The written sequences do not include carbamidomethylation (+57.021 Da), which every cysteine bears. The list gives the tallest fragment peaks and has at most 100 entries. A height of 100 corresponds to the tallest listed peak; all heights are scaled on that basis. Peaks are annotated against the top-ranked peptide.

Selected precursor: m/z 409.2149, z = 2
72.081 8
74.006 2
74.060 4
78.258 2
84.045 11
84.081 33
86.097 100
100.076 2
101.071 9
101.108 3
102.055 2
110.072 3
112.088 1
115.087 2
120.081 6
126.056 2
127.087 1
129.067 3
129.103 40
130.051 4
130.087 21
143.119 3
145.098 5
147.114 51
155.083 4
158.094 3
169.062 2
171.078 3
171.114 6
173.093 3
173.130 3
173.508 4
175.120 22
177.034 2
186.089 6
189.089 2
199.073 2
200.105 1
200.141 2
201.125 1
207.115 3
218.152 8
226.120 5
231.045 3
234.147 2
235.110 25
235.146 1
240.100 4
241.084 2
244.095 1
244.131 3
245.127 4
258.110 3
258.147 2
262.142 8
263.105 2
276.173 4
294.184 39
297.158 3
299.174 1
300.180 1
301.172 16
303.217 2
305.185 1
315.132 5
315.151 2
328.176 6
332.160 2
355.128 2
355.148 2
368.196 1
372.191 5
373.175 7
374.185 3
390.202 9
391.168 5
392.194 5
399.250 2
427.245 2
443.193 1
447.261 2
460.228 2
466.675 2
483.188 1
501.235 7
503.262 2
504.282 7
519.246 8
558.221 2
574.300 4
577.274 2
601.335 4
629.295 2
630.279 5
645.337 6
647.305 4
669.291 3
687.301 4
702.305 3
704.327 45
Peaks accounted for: 175.120: y1 +R | 503.262: y4 +QAE | 574.300: y5 +A | 645.337: y6 +A | 173.093: b2 +AT | 244.131: b3 +A | 158.094: y1-NH3 | 155.083: b2-H2O | 226.120: b3-H2O | 297.158: b4-H2O | 145.098: a2 | 74.060: Imm-T | 84.045: Imm-E-H2O | 101.071: Imm-Q | 102.055: Imm-E | 112.088: Imm-R-NH3
First choice: ATAAQAER
Assignment confidence: tentative, 40%
Precursor neutral mass: 816.415 Da

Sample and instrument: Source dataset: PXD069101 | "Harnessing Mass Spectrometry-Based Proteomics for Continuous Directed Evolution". Sample organism: Saccharomyces cerevisiae. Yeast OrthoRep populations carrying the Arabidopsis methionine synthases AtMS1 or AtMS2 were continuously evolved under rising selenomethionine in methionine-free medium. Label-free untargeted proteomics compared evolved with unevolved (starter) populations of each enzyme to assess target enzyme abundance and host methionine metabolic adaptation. enzyme=trypsin. The technique used to fragment the peptides was HCD.